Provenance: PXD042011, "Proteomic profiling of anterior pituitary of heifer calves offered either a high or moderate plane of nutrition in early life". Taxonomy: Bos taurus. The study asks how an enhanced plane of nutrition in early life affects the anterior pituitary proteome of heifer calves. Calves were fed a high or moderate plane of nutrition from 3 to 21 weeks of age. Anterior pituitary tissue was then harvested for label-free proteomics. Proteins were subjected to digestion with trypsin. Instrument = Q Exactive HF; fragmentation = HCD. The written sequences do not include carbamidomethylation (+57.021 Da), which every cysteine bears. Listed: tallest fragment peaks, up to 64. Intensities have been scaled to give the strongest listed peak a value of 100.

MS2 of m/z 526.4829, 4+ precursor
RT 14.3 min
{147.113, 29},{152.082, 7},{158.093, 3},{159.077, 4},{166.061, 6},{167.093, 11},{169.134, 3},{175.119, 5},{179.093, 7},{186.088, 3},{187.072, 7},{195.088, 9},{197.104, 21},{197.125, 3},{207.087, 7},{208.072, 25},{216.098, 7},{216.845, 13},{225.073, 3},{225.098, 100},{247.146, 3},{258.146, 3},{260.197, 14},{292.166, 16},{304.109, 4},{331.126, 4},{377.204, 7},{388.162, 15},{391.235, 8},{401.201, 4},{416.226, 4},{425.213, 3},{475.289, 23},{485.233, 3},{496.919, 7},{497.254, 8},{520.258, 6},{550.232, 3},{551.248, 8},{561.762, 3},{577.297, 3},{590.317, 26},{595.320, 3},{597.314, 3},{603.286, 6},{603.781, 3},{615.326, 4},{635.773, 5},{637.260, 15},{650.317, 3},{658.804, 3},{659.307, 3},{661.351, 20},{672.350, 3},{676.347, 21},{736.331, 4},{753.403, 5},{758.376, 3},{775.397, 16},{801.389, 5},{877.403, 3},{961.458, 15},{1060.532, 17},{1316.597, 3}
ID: KGEDEDKGPPCGPVSCNEK (good, 90%)
PTMs: only the fixed ones; Molecular formula: C84H135N25O34S2; Calculated mass: 2101.9045 Da; Bond coverage: 5 of 18; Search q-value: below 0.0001; Source protein: Proteasome activator complex subunit 1 (PSME1, A0A3Q1MK57); Protein positions: 136-154; Species: Bos taurus; Measured neutral mass: 2101.902 Da
Assigned peaks: y1 at 147.113, y5 at 637.260, b4-NH3^2 at 207.087, b12^2 at 635.773, y6 at 736.331, y4 at 550.232, y2-H2O at 258.146